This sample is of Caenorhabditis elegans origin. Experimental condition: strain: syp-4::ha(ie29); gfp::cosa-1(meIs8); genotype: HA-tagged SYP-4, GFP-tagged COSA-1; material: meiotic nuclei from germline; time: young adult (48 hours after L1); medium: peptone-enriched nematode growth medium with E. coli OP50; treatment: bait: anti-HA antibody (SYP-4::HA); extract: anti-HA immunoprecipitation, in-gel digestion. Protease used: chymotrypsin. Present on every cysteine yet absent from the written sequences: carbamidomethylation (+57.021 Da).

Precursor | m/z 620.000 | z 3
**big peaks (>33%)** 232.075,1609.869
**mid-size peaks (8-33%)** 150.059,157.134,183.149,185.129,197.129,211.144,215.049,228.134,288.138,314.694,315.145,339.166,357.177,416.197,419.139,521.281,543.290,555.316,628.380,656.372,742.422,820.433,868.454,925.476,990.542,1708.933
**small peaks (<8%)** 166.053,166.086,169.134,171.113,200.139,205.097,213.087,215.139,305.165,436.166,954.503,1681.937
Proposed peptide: GIRESLPDGIKRATDVM, near certain
Modified residues: none
Chemical formula: C78H136N24O26S
Monoisotopic mass: 1856.9778 Da
Intensity explained: 48%
Backbone bonds with an ion: 8 of 16
Neutral mass: 1856.978 Da
Explained peaks: 150.06: y1, 171.11: b2, 183.15: internal-LP-CO, 211.14: internal-LP, 213.09: internal-PD, 543.29: b5, 628.38: a6, 656.37: b6, 820.43: y7, 868.45: b8, 925.48: b9, 990.54: y9, 1609.87: b15, 1708.93: b16